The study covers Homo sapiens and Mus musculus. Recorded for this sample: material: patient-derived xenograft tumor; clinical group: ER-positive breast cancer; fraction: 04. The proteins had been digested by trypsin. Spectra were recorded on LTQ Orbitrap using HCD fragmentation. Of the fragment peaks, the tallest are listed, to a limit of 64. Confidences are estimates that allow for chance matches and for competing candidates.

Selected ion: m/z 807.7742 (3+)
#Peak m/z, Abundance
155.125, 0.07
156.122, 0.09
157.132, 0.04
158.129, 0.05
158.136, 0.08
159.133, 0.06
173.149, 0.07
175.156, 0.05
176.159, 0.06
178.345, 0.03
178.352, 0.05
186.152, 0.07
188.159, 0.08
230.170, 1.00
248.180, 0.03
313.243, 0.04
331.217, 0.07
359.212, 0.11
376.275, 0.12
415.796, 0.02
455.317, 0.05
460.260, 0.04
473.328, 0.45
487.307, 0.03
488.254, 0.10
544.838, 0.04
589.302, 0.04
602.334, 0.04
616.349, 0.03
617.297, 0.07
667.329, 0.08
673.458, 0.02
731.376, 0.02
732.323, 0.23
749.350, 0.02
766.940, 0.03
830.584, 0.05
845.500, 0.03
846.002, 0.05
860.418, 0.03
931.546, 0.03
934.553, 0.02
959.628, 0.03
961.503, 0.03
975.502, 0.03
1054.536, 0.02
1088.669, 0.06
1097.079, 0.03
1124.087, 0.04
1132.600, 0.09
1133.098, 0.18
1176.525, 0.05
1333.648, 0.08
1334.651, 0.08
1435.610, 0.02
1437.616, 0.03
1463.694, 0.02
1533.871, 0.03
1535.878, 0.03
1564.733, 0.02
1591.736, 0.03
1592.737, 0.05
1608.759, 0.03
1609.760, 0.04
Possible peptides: {"[TMT6plex]-EEEDK[TMT6plex]EDEEK[TMT6plex]PK[TMT6plex]": "high"}
Calculated monoisotopic mass: 2420.3094 Da
Mass error: -3.6 ppm
Explained intensity: 63%
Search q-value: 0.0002
Protein match: Heat shock protein HSP 90-beta (Hsp90ab1, P11499)
Residues: 238-249
Order not fixed by the main ion series: K5-D7
Peaks accounted for: 230.170 -> intact tag | 473.328 -> y2 | 732.323 -> b4 | 376.275 -> y1 | 359.212 -> b1 | 488.254 -> b2 | 1334.651 -> b7 isotope | 667.329 -> b7++ | 1333.648 -> b7 | 331.217 -> a1 | 617.297 -> b3 | 1088.669 -> y5 | 846.002 -> y8++ isotope | 455.317 -> y2-H2O | 1592.737 -> b9 isotope | 830.584 -> y3 | 589.302 -> a3 | 602.334 -> EDK[TMT6plex] internal | 460.260 -> a2 | 544.838 -> y5++ | 616.349 -> EEK[TMT6plex] internal | 845.500 -> y8++ | 1591.736 -> b9 | 959.628 -> y4 | 731.376 -> EEDK[TMT6plex] internal | 415.796 -> y3++